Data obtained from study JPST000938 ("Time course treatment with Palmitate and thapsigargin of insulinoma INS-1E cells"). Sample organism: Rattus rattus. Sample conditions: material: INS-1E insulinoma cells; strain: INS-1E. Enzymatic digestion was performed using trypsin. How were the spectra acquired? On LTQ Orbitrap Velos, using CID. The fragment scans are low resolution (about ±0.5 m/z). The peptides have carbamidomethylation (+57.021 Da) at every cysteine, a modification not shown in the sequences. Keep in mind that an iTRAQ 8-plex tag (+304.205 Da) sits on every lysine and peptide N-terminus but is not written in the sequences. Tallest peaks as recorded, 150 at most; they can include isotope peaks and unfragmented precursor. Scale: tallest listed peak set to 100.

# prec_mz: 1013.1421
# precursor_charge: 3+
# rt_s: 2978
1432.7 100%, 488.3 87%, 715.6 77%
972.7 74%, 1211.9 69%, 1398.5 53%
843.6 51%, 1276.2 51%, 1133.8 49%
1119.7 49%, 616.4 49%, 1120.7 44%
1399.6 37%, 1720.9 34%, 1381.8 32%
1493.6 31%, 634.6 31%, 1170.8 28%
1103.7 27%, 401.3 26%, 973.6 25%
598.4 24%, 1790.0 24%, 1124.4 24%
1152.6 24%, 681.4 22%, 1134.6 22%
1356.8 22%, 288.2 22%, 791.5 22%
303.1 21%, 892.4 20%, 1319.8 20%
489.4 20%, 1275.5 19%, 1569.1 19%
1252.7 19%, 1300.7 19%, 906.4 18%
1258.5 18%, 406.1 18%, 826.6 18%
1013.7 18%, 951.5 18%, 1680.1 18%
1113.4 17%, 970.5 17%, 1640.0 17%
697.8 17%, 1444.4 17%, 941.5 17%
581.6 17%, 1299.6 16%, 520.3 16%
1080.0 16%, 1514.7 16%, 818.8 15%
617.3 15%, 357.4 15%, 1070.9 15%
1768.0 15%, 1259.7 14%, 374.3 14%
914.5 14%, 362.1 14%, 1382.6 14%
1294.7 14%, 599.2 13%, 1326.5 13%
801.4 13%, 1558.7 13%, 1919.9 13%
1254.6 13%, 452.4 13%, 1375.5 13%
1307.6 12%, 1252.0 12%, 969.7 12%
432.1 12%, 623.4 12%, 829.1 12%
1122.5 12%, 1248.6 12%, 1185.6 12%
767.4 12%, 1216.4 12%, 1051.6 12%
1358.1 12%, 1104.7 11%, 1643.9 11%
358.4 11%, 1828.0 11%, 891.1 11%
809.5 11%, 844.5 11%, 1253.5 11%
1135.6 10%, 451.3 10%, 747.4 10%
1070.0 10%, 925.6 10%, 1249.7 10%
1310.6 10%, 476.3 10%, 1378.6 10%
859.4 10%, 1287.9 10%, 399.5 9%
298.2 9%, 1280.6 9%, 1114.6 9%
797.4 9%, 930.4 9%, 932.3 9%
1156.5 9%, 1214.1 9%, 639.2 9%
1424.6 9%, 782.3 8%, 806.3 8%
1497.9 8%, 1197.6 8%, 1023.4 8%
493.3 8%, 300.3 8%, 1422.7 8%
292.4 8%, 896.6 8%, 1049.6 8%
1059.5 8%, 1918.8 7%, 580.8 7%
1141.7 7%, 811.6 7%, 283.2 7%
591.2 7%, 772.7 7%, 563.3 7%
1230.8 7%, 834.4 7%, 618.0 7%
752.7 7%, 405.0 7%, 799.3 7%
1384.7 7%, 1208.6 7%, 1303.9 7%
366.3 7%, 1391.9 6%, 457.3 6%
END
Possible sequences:
- M[Oxidation]FDLNGDGEVDM[Oxidation]EEFEQVQSIIR: 99%
Modifications: oxidation on M1 and oxidation on M12
Molecular formula: C122[13C]7H201N32[15N]O47S2
Theoretical neutral mass: 3036.3999 Da
Share of listed intensity explained: 32%
Measured neutral mass: 3036.404 Da
Peak annotations:
488.3,y4
715.6,y6
972.7,y8
1211.9,b18++
1398.5,b10
843.6,y7
1119.7,y9
616.4,y5
1399.6,b10 iso1
1381.8,b10-NH3
401.3,y3
973.6,y8 iso1
1790.0,b13
1152.6,b8-H2O
288.2,y2
489.4,y4 iso1
1640.0,y13
941.5,b5
1299.6,b9
617.3,y5 iso1
452.4,b1
809.5,b4-H2O
844.5,y7 iso1
1918.8,b14
811.6,y13-H2O++
1230.8,y10-H2O